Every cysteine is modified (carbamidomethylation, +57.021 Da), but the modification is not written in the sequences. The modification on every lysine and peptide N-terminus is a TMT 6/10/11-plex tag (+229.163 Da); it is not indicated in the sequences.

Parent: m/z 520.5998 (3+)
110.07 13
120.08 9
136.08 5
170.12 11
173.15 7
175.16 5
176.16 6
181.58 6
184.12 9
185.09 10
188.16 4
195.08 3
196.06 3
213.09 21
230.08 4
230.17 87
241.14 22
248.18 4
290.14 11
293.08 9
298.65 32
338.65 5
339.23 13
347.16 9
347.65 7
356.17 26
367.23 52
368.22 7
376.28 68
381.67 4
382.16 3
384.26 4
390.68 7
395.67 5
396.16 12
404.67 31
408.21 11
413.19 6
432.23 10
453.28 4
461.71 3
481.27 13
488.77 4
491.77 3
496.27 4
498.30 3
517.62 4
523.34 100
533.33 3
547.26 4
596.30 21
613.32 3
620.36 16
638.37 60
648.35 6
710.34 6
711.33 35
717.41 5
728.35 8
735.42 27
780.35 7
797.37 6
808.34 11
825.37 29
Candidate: HNDDNPDFK, firm, 99%
Modified residues: only the fixed ones
Chemical formula: C62[13C]8H104N16[15N]2O22
Share of listed intensity explained: 81%
Bond coverage: 8 of 8
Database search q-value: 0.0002
From protein: Aminopeptidase P (APP, A0A144A2H0)
Protein positions: 430-438
Marked peaks: 110.07: H immonium | 120.08: F immonium | 184.12: b1^2 | 185.09: internal PD-CO | 213.09: internal PD | 230.08: internal ND | 230.17: tag ion | 241.14: b2^2 | 290.14: b3-NH3^2 | 298.65: b3^2 | 339.23: a1 | 347.16: b4-H2O^2 | 347.65: b4-NH3^2 | 356.17: b4^2 | 367.23: b1 | 368.22: y4^2 | 376.28: y1 | 404.67: b5-NH3^2 | 413.19: b5^2 | 453.28: a2 | 461.71: b6^2 | 481.27: b2 | 523.34: y2 | 596.30: b3 | 620.36: y3-H2O | 638.37: y3 | 711.33: b4 | 717.41: y4-H2O | 735.42: y4 | 797.37: a5 | 808.34: b5-NH3 | 825.37: b5

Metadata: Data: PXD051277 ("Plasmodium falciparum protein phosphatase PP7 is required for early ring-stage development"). Sample from Plasmodium falciparum 3D7. The sample: strain: 3D7 DiCre PP7-HA:loxP; material: schizonts (saponin-lysed parasite pellet); medium: RPMI 1640 with Albumax II in human erythrocytes; extract: SMOAC phosphopeptide enrichment, basic reversed-phase fractionation; tmt channels: vehicle (DMSO) vs rapamycin-induced PP7 disruption, 5 each; fraction: fraction 4. Cleaved with trypsin. Acquired on Orbitrap Eclipse with HCD.